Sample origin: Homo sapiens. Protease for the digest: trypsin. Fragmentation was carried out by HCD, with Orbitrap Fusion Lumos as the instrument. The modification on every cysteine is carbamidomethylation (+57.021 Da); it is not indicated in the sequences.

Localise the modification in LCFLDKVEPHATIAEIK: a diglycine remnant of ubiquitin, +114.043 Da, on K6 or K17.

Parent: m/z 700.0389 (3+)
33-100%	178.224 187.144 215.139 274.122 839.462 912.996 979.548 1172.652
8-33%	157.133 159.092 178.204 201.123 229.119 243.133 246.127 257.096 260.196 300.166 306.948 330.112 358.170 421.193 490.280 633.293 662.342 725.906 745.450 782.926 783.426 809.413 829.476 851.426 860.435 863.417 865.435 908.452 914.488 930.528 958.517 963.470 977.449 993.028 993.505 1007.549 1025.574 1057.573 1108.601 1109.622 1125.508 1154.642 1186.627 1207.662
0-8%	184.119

The modified residue is K6: LCFLDK(gg)VEPHATIAEIK. With the modification on K6 there is a fit to y2 at 260.196, y9 at 979.548 and y10 at 1108.601; with it on K17 there is not.

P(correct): 99%
Assignments:
  246.127 a2
  260.196 y2
  274.122 b2
  421.193 b3
  490.280 y9²⁺
  662.342 y16³⁺
  745.450 y7
  782.926 y13²⁺
  783.426 y13²⁺ isotope
  839.462 y14²⁺
  912.996 y15²⁺
  979.548 y9
  993.028 y16²⁺
  1108.601 y10
  1207.662 y11